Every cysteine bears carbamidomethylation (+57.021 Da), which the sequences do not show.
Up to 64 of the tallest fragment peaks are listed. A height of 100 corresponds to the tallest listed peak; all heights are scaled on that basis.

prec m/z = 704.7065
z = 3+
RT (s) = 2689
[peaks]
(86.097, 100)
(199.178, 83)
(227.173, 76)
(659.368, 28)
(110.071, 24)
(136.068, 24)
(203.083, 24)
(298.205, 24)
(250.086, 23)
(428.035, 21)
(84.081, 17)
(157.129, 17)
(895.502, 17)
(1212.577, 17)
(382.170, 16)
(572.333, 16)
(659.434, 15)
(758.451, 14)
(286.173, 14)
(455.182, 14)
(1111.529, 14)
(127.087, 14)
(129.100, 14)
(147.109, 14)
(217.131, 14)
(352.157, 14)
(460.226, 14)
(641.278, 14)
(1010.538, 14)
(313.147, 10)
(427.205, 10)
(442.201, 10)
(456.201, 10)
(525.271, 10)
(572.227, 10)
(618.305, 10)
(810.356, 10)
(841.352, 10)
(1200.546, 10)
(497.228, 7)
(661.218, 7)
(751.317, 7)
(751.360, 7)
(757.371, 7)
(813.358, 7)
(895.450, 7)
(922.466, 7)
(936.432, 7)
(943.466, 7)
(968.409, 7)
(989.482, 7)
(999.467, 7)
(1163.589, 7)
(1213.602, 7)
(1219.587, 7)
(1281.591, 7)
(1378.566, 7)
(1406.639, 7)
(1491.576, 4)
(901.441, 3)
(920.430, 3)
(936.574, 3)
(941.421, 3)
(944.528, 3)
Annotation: y1 +K (147.109); y6 (572.333); y7 +S (659.368); y8 +V (758.451); y9 +H (895.502); y10 +D (1010.538); y11 +T (1111.529); y12 +T (1212.577); y15++ +DSV (757.371); y19++ (943.466); b2 +IL (227.173); b3 +A (298.205); y1-H2O (129.100); a2 (199.178); internal AM (203.083); internal SPAG (313.147); internal DHV (352.157); internal TTDH (455.182); Imm-K-NH3 (84.081); Imm-L/I (86.097); Imm-H (110.071)
Suggested sequence: ILAMLGDSVTTDHVSPAGSIK (prob. 0.99)
Modified residues: none; Chemical formula: C91H154N24O31S; Monoisotopic mass: 2111.0933 Da; Share of listed intensity explained: 57%; Backbone bonds with an ion: 11 of 20; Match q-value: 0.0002

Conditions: Enzyme used for proteolysis: trypsin.